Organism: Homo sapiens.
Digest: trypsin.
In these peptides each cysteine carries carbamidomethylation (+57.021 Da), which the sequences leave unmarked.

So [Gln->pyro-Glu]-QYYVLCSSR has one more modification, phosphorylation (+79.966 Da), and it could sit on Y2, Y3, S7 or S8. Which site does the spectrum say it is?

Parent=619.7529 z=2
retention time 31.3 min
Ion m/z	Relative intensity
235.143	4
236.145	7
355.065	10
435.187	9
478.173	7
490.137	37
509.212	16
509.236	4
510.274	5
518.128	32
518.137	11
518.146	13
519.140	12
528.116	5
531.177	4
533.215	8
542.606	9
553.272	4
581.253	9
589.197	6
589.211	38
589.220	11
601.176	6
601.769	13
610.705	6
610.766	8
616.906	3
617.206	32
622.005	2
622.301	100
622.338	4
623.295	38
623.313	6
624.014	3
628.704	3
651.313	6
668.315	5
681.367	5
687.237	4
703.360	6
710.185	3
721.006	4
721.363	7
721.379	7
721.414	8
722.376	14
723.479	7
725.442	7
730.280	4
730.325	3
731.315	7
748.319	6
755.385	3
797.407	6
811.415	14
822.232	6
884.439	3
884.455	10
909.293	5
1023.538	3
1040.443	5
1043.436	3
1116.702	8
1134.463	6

Site = Y2; peptide = [Gln->pyro-Glu]-QY[Phospho]YVLCSSR. A modification at Y2 accounts for b2 at 355.065 and y7 at 884.439, whereas one at Y3 does not. The observation of b3 at 518.128, b4 at 617.206 and y5 at 622.301 is consistent with Y2 and inconsistent with S7. Putting the modification on Y2 matches b3 at 518.128, b4 at 617.206 and y5 at 622.301; putting it on S8 does not.

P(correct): 90%
Annotated peaks: 355.065 is b2, 490.137 is a3, 509.212 is y4, 518.128 is b3, 617.206 is b4, 622.301 is y5, 703.360 is y6-18, 721.363 is y6, 730.280 is b5, 884.439 is y7